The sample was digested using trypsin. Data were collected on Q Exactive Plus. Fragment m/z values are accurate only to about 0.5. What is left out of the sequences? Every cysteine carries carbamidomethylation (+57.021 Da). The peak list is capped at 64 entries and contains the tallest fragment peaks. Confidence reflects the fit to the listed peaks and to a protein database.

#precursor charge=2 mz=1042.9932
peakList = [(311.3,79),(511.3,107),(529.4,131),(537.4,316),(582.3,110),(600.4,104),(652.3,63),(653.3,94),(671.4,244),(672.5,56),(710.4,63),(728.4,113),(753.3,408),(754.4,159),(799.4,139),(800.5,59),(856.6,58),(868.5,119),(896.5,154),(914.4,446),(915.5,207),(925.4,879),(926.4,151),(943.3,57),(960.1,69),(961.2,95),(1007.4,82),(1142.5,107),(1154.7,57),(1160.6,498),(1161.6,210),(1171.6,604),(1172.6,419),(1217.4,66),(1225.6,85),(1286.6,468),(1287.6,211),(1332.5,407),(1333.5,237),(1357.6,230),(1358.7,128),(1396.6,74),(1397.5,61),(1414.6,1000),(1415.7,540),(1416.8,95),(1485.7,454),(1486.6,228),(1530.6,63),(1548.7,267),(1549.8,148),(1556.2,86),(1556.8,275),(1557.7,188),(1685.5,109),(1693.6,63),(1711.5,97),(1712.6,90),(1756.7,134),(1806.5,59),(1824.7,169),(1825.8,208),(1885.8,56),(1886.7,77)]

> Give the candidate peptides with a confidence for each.
1. AKEAEAAGADFVGDTDYINK - 99%

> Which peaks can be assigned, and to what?
537.4  y4+
652.3  y5+ +D
753.3  y6+ +T
868.5  y7+ +D
925.4  y8+ +G
1171.6  y10+ +FV
1286.6  y11+ +D
1357.6  y12+ +A
1414.6  y13+ +G
1485.7  y14+ +A
1556.8  y15+ +A
1685.5  y16+ +E
1756.7  y17+ +A
1885.8  y18+ +E
943.3  y18++
529.4  b5+
600.4  b6+ +A
671.4  b7+ +A
728.4  b8+ +G
799.4  b9+ +A
914.4  b10+ +D
1160.6  b12+ +FV
1217.4  b13+ +G
1332.5  b14+ +D
1548.7  b16+ +TD
1711.5  b17+ +Y
856.6  b17++
1824.7  b18+ +I
1154.7  y10-NH3+
1396.6  y13-H2O+
311.3  b3-H2O+
511.3  b5-H2O+
582.3  b6-H2O+
653.3  b7-H2O+
710.4  b8-H2O+
896.5  b10-H2O+
1142.5  b12-H2O+
1530.6  b16-H2O+
1693.6  b17-H2O+
1007.4  y9-NH3+ or y19++
672.5  b7+ 13C
754.4  y6+ 13C
800.5  b9+ 13C
915.5  b10+ 13C
926.4  y8+ 13C
1161.6  b12+ 13C
1172.6  y10+ 13C
1287.6  y11+ 13C
1333.5  b14+ 13C
1358.7  y12+ 13C
1397.5  y13-H2O+ 13C
1415.7  y13+ 13C
1486.6  y14+ 13C
1549.8  b16+ 13C
1557.7  y15+ 13C
1712.6  b17+ 13C
1825.8  b18+ 13C
1886.7  y18+ 13C